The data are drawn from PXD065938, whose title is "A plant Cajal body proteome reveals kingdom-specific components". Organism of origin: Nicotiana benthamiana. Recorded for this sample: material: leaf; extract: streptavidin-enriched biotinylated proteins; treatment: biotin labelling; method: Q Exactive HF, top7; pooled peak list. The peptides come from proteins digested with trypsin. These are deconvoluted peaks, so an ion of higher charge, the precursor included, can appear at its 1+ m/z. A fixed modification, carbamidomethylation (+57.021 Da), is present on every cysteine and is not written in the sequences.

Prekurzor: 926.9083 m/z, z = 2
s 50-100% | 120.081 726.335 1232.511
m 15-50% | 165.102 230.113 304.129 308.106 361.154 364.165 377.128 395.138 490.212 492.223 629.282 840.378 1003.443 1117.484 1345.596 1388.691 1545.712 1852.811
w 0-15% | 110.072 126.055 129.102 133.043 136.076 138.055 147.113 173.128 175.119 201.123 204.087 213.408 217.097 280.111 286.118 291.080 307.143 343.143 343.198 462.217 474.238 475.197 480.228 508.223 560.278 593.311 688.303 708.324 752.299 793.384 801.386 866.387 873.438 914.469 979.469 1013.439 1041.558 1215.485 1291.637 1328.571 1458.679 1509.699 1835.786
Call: FCSLLDNYNPHQGCK
Probability: 99%
Could also be: none
PTMs: only the fixed ones; Intensity explained: 69%; Cleavages seen: 13 of 14; Observed mass: 1851.802 Da
Labelled peaks:
726.335: y6
1232.511: y10
120.081: immonium F
308.106: b2
1345.596: y11
1117.484: y9
395.138: b3
1545.712: y13
377.128: b3-H2O
364.165: y3
840.378: y7
490.212: b4-H2O
629.282: y5
492.223: y4
1003.443: y8
1852.811: precursor
361.154: int(CSL)
508.223: b4
475.197: y4-NH3
136.076: immonium Y
1458.679: y12
147.113: y1
1215.485: y10-NH3
201.123: int(SL)
343.143: int(CSL-H2O)
129.102: y1-H2O
280.111: a2
133.043: immonium C(cam)
480.228: a4
1328.571: y11-NH3
474.238: int(CSLL)
173.128: int(SL-CO)
1013.439: b8
110.072: immonium H
307.143: y2